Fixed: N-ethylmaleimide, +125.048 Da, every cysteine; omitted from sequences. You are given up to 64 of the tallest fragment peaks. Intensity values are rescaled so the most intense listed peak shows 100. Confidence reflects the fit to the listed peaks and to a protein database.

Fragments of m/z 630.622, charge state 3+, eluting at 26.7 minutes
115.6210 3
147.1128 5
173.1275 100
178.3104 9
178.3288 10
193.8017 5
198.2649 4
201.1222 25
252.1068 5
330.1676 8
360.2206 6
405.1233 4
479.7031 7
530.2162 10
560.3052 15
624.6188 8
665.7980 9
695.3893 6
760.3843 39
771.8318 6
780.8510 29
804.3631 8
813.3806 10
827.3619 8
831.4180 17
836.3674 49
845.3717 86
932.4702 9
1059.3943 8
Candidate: SLETEHNM(ox)TAEAAENVK - 99%
Modified residues: oxidation on M8
Monoisotopic mass: 1888.8473 Da
Bonds covered: 9 of 16
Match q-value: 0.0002
Marked peaks:
y1: 147.1128
a2: 173.1275
b2: 201.1222
int(HN): 252.1068
b3: 330.1676
y3: 360.2206
b8²⁺: 479.7031
b9²⁺: 530.2162
y5: 560.3052
parent-H2O³⁺: 624.6188
y12²⁺: 665.7980
y7: 760.3843
y14-H2O²⁺: 771.8318
y14²⁺: 780.8510
y8: 831.4180
y15-H2O²⁺: 836.3674
y15²⁺: 845.3717
y9: 932.4702

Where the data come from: Species in the dataset: Yarrowia lipolytica and Rhodotorula toruloides. Sample conditions: strain: IFO0880; material: cells; method: label-free data-dependent acquisition, Orbitrap Fusion Lumos. Digestion: trypsin. The fragmentation method was HCD.